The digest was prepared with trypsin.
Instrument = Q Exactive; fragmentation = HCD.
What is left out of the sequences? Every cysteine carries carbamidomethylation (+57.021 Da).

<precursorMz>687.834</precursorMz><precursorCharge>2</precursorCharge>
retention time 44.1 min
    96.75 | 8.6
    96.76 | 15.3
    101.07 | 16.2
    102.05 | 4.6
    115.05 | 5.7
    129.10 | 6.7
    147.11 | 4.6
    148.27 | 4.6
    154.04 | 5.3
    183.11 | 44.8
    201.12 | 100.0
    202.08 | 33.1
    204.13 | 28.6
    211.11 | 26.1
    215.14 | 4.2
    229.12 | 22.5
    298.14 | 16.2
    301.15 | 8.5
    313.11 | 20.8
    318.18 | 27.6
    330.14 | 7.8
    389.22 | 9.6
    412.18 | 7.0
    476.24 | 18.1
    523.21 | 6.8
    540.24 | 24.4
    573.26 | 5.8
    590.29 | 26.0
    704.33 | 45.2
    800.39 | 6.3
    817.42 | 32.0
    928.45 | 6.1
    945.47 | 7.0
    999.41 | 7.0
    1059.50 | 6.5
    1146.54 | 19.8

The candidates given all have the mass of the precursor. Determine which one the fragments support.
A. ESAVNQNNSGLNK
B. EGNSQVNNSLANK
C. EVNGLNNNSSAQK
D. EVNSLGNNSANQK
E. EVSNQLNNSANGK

Option: E; peptide: EVSNQLNNSANGK. b and y ions matched to peaks: 1 for A, 1 for B, 3 for C, 5 for D and 12 for E.

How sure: firm, 99%
Peaks accounted for:
* 101.07 = immonium Q
* 102.05 = a1
* 129.10 = y1-18
* 147.11 = y1
* 201.12 = a2
* 202.08 = SN internal
* 204.13 = y2
* 211.11 = b2-18
* 229.12 = b2
* 298.14 = b3-18
* 301.15 = y3-17
* 318.18 = y3
* 330.14 = SNQ internal
* 389.22 = y4
* 412.18 = b4-18
* 476.24 = y5
* 540.24 = b5-18
* 573.26 = y6-17
* 590.29 = y6
* 704.33 = y7
* 800.39 = y8-17
* 817.42 = y8
* 928.45 = y9-17
* 945.47 = y9
* 1059.50 = y10
* 1146.54 = y11